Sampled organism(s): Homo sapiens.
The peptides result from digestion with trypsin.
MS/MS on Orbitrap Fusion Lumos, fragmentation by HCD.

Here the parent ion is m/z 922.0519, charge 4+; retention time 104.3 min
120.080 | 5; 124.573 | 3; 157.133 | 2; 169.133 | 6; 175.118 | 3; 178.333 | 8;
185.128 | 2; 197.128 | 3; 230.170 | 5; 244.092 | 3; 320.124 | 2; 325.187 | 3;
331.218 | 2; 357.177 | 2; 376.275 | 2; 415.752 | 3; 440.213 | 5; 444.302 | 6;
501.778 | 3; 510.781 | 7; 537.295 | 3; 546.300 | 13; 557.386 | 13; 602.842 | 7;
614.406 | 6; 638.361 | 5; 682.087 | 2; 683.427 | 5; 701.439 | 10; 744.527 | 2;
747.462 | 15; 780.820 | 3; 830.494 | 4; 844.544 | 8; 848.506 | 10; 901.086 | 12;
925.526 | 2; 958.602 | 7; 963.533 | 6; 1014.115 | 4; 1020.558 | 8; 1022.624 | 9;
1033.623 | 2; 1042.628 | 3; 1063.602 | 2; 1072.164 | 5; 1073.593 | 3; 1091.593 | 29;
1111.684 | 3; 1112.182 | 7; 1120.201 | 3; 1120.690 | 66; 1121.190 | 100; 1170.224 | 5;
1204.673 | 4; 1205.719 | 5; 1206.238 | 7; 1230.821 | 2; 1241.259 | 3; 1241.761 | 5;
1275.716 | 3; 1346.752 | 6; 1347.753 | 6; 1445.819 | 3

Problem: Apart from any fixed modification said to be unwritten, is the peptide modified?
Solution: Yes, it carries a TMT 6/10/11-plex tag on the N-terminus, deamidation on N7, a TMT 6/10/11-plex tag on K24 and a TMT 6/10/11-plex tag on K28.

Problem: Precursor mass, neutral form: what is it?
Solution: 3684.178 Da = 4 × (m/z − 1.00728).

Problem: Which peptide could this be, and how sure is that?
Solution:
1) (tmt)-TIIGSFN(deam)GALAAVPVQDLGSTVIK(tmt)EVLK(tmt)R [confident]

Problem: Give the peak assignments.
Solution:
m/z 120.080: Imm-F
m/z 157.133: internal AL-28
m/z 169.133: internal VP-28
m/z 175.118: y_1
m/z 185.128: internal AL
m/z 197.128: internal VP
m/z 230.170: cleaved tag
m/z 244.092: internal QD
m/z 320.124: internal FN(deam)G
m/z 325.187: internal PVQ
m/z 331.218: b_1
m/z 357.177: internal QDL
m/z 440.213: internal PVQD
m/z 444.302: b_2
m/z 557.386: b_3
m/z 614.406: b_4
m/z 682.087: y_14^3
m/z 683.427: b_5-18
m/z 701.439: b_5
m/z 744.527: y_4
m/z 747.462: y_16^3
m/z 830.494: b_6-18
m/z 844.544: y_11^2
m/z 848.506: b_6
m/z 901.086: y_12^2
m/z 958.602: y_13^2
m/z 963.533: b_7
m/z 1014.115: y_14-17^2
m/z 1020.558: b_8
m/z 1022.624: y_14^2
m/z 1063.602: a_9
m/z 1072.164: y_15^2
m/z 1091.593: b_9
m/z 1111.684: y_16-18^2
m/z 1112.182: y_16-17^2
m/z 1120.690: y_16^2
m/z 1121.190: y_16^2 M+1
m/z 1170.224: y_17^2
m/z 1204.673: b_10
m/z 1230.821: y_6
m/z 1241.259: y_19^2
m/z 1241.761: y_19^2 M+1
m/z 1275.716: b_11
m/z 1346.752: b_12
m/z 1347.753: b_12 M+1
m/z 1445.819: b_13

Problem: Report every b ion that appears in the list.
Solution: b1, b2, b3, b4, b5, b6, b7, b8, b9, b10, b11, b12 and b13.

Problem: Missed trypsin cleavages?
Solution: 2 found, after K24 and K28.